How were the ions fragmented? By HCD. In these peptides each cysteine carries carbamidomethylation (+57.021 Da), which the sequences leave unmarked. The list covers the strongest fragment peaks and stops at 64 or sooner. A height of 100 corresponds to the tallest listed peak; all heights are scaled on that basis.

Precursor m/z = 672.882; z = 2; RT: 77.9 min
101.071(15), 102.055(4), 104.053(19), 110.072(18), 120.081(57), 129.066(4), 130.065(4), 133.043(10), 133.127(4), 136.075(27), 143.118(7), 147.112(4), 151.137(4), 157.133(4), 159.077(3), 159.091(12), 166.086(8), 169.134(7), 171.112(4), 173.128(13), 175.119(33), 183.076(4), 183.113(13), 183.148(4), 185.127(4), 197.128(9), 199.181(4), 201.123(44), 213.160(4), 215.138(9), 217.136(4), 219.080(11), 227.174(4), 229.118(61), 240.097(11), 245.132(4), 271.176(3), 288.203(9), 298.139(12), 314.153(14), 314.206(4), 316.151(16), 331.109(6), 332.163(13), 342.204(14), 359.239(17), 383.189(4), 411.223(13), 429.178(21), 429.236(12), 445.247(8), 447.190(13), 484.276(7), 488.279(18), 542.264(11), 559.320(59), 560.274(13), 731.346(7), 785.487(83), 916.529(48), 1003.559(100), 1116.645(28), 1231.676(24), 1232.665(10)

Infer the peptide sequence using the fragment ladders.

With a charge of 2+, the precursor at m/z 672.882 amounts to 1343.749 Da as a neutral molecule.

y ions in order from the C-terminus, measured from water plus a proton (19.018):
y1 175.119: +156.101 = R
y2 288.203: +113.084 = L/I
y3 359.239: +71.036 = A
y4 488.279: +129.040 = E
y5 559.320: +71.041 = A
y7 785.487: +226.167 = tentatively L/I + L/I
y8 916.529: +131.042 = M
y9 1003.559: +87.030 = S
y10 1116.645: +113.086 = L/I
y11 1231.676: +115.031 = D
Remaining mass between the last y ion and MH+: 113.08 = L/I

b series, N-terminal end first, starting from the mass of a proton (1.007):
b2 229.118: +228.111 = possibly D + L/I, or E + V, or M + P
b3 342.204: +113.086 = L/I
b4 429.236: +87.032 = S
b5 560.274: +131.038 = M

These singly charged ions give only part of the sequence: LDLSM(226.167 Da)AEALR. Read L as L or I.

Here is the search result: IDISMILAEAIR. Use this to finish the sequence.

Gap 226.167 -> IL (226.168)
Total: 1343.748 Da calculated, 1343.749 Da from the precursor.

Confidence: 99%
Assigned peaks:
| m/z | ion |
|---|---|
| 102.055 | immonium E |
| 104.053 | immonium M |
| 157.133 | internal-LA-CO |
| 175.119 | y1 |
| 185.127 | internal-LA |
| 199.181 | internal-IL-CO |
| 201.123 | a2 |
| 217.136 | internal-MI-CO |
| 219.080 | internal-SM |
| 227.174 | internal-IL |
| 229.118 | b2 |
| 245.132 | internal-MI |
| 271.176 | y2-NH3 |
| 288.203 | y2 |
| 298.139 | internal-DIS-H2O |
| 314.153 | internal-ISM-H2O |
| 314.206 | a3 |
| 316.151 | internal-DIS |
| 332.163 | internal-ISM |
| 342.204 | b3 |
| 359.239 | y3 |
| 411.223 | b4-H2O |
| 429.236 | b4 |
| 445.247 | internal-ISMI |
| 447.190 | internal-DISM |
| 488.279 | y4 |
| 542.264 | b5-H2O |
| 559.320 | y5 |
| 560.274 | b5 |
| 785.487 | y7 |
| 916.529 | y8 |
| 1003.559 | y9 |
| 1116.645 | y10 |
| 1231.676 | y11 |